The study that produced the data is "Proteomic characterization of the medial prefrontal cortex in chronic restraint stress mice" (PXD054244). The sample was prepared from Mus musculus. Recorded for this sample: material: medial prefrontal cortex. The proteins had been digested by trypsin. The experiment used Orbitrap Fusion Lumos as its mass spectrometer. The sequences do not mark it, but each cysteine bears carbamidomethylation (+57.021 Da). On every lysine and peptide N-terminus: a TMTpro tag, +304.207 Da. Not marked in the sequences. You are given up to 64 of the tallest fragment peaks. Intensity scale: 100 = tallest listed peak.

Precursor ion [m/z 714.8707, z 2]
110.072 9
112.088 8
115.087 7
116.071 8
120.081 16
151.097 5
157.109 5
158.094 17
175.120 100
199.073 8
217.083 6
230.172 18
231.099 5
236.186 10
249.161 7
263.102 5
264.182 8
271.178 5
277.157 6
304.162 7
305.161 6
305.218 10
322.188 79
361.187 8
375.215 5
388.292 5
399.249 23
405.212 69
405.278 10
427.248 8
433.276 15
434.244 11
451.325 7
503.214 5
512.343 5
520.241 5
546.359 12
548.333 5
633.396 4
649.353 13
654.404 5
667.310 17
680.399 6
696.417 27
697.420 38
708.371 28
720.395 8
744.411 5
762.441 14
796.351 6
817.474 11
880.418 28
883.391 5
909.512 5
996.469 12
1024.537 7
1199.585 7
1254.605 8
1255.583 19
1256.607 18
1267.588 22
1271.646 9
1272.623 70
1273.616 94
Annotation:
* 175.120 = y1
* 405.212 = y3
* 667.310 = y5
* 158.094 = y1-NH3
* 120.081 = imm. F
* 433.276 = b1
* 762.441 = b4
* 546.359 = b2
* 996.469 = y8
* 305.218 = whole tag
* 405.278 = a1
* 112.088 = imm. R-NH3
* 1254.605 = b8
* 304.162 = y2
* 1024.537 = b6
* 796.351 = y6
* 883.391 = y7
* 157.109 = y1-H2O
* 520.241 = y4
* 503.214 = y4-NH3
* 909.512 = b5
* 633.396 = b3
Best match: QLSEFDTER
Confidence in the match: 99%
Modifications: only the fixed ones | Chemical formula: C55[13C]7H98N14[15N]2O22 | Matched intensity: 35% | Backbone bonds with an ion: 8 of 8 | Neutral mass: 1427.727 Da